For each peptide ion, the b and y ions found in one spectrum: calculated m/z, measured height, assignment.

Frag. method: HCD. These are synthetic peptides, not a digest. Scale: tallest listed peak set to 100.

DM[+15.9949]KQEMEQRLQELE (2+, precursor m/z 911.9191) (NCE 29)
(148.060 69) (y1);(261.145 27) (y2);(263.070 62) (b2);(391.165 24) (b3);(518.246 26) (y4);(519.223 31) (b4);(716.840 25) (y11(2+));(717.329 71) (b11(2+));(780.888 95) (y12(2+));(781.851 100) (b12(2+))
(787.431 49) (y6);(838.393 83) (b13(2+));(854.406 91) (y13(2+));(915.489 64) (y7);(1044.532 50) (y8);(1175.573 67) (y9);(1304.615 85) (y10);(1305.593 35) (b10);(1432.674 44) (y11)

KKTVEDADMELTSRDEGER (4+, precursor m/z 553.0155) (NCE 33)
(129.102 30) (b2(2+));(175.119 24) (y1);(181.095 1) (y3(2+));(257.197 5) (b2);(258.145 1) (b7(3+));(293.682 1) (b5(2+));(304.162 1) (y2);(351.195 5) (b6(2+));(358.245 2) (b3);(361.183 9) (y3)
(381.180 2) (y6(2+));(386.714 3) (b7(2+));(424.696 14) (y7(2+));(441.538 3) (y11(3+));(444.227 15) (b8(2+));(457.313 3) (b4);(475.220 53) (y8(2+));(490.226 15) (y4);(509.747 3) (b9(2+));(531.762 100) (y9(2+))
(574.269 5) (b10(2+));(586.356 7) (b5);(596.284 100) (y10(2+));(605.253 4) (y5);(661.804 62) (y11(2+));(701.383 7) (b6);(719.317 51) (y12(2+));(754.836 12) (y13(2+));(772.420 4) (b7);(812.349 10) (y14(2+))
(876.871 1) (y15(2+));(887.447 10) (b8);(1018.487 2) (b9);(1147.530 1) (b10)

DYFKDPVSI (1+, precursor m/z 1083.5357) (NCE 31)
(219.134 5) (y2);(279.098 40) (b2);(415.255 16) (y4);(426.166 11) (b3);(554.261 13) (b4);(658.377 13) (y6);(669.288 100) (b5);(766.341 6) (b6);(805.445 4) (y7);(865.409 13) (b7)
(952.441 5) (b8)